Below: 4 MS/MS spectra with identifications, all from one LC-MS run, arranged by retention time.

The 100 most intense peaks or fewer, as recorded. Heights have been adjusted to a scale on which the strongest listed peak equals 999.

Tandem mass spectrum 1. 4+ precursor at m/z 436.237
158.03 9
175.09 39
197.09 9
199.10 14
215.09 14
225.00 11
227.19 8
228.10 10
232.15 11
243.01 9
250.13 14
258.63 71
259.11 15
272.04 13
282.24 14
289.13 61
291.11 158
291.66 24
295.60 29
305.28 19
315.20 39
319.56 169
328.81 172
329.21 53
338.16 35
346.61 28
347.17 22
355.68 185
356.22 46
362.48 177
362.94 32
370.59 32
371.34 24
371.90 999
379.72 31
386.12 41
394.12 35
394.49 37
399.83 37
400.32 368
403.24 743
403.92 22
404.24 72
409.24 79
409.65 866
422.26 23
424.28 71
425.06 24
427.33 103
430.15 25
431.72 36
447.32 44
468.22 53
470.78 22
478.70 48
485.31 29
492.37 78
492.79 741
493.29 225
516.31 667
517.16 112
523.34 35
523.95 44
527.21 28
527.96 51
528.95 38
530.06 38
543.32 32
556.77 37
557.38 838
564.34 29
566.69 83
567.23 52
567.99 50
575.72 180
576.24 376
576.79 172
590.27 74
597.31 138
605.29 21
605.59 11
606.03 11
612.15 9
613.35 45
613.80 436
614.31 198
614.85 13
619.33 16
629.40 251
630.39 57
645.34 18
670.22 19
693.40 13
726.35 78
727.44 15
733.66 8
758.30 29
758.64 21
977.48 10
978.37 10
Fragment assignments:
y1 175.09
y2 289.13
y5(2+) 315.20
b5(3+) 328.81
b6(3+) 371.90
y6(2+) 379.72
y3 403.24
b7(3+) 409.65
b5(2+) 492.79
y4 516.31
y4 isotope 517.16
b6(2+) 557.38
b2 590.27
b7(2+) 613.80
y5 629.40
y5 isotope 630.39
y6 758.30
Top hit: [+304.2071]-ERQEHELINNR (99%)
Share of listed intensity explained: 57% | Protein: cAMP-binding proteins-catabolite gene activator and regulatory subunit of cAMP-dependent protein kinase (KY5_5379, A0A291QFU9)

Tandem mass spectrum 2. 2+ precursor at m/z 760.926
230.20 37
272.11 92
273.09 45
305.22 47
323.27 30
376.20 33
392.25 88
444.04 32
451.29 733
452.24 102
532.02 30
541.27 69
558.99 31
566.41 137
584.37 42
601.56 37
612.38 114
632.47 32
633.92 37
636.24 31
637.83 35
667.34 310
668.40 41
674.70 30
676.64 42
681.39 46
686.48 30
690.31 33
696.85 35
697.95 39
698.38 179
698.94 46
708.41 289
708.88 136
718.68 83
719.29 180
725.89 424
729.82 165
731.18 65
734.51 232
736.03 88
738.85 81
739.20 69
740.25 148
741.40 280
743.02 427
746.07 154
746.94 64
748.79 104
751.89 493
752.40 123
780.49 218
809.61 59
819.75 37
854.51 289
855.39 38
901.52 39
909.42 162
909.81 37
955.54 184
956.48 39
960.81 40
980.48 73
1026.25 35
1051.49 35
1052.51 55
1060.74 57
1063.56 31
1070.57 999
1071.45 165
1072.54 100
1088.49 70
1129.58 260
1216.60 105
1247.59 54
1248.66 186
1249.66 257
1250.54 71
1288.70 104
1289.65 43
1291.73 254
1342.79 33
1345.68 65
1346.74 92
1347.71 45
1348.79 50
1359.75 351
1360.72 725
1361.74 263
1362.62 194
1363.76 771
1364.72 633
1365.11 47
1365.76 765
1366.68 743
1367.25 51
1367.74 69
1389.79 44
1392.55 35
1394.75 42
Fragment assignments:
b1 392.25
y1 451.29
y1 isotope 452.24
a3 584.37
b3 612.38
y3 667.34
y3 isotope 668.40
b4 741.40
p-H2O(2+) 751.89
y4 780.49
b5 854.51
b5 isotope 855.39
y5 909.42
b7-H2O 1052.51
b7 1070.57
b7 isotope 1071.45
y7 1129.58
Top hit: [+304.2071]-SYGEISEK[+304.2071] (95%)
Share of listed intensity explained: 29% | Protein: UbiD family decarboxylase associated with menaquinone via futalosine (KY5_4600, A0A291QDH7)

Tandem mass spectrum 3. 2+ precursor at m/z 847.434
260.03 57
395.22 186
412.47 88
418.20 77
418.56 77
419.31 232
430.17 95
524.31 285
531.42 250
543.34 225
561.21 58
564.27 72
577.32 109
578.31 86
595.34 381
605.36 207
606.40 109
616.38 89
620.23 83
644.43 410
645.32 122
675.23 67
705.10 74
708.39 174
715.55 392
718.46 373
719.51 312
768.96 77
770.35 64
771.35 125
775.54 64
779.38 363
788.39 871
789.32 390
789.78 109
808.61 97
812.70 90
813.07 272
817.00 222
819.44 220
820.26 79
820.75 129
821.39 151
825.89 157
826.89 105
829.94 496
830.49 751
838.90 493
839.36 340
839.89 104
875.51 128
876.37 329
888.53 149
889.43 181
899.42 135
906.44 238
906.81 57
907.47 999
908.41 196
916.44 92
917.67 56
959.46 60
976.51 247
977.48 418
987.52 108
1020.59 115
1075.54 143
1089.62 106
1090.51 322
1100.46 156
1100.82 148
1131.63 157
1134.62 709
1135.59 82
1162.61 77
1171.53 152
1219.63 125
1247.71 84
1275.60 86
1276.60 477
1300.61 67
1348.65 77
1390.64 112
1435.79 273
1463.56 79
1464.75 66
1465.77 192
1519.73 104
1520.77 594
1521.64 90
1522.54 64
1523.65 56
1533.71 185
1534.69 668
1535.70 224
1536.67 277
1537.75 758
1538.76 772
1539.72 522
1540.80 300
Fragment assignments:
b1 419.31
a2 577.32
b2 605.36
b2 isotope 606.40
y5 620.23
b3 718.46
y7-H2O 770.35
y7-NH3 771.35
y7 788.39
y7 isotope 789.32
b4 819.44
b4 isotope 820.26
p-NH3(2+) 839.36
y8 875.51
b5-H2O 888.53
b5-NH3 889.43
b5 906.44
y9-NH3 959.46
y9 976.51
y10 1089.62
y11 1275.60
b11 1519.73
Top hit: [+304.2071]-NWLTSPASGWDR (90%)
Share of listed intensity explained: 20% | Protein: Phosphoribosylaminoimidazole-succinocarboxamide synthase (purC, A0A291QAU1)

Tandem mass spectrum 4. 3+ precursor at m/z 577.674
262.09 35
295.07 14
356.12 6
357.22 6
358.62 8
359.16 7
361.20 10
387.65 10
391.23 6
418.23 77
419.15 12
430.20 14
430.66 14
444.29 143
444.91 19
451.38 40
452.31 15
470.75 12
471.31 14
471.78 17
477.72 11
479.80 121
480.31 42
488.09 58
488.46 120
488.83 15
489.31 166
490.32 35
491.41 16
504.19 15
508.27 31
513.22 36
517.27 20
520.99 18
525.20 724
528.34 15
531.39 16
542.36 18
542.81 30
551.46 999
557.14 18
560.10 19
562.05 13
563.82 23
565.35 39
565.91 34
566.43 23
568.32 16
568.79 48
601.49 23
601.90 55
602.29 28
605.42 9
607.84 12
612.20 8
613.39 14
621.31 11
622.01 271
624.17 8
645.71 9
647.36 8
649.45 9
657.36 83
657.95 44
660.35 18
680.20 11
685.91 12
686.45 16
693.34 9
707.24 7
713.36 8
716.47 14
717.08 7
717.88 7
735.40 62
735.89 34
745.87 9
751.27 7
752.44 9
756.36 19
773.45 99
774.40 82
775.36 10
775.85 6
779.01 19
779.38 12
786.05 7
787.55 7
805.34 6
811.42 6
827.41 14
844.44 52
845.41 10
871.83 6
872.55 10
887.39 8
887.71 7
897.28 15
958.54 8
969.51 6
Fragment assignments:
y2 262.09
b5(2+) 444.29
y5 489.31
y5 isotope 490.32
b7(2+) 508.27
b8(2+) 565.35
y6 602.29
b9(2+) 622.01
y13(2+) or b10(2+) 657.36
b12(2+) 735.40
y8 773.45
y9 844.44
y9 isotope 845.41
Top hit: [+304.2071]-LIENLAGNIAGVSR (90%)
Share of listed intensity explained: 24% | Protein: Catalase (KY5_5332, A0A291QEX1)

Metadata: The origin of the sample is Streptomyces formicae. Conditions of this sample: material: whole-cell biomass; medium: SFM agar; time: 5 days growth. For digestion, trypsin was used. The fragmentation method was CID, and the measurements were made on Orbitrap Eclipse. Expect fragment mass errors of up to 0.5 m/z.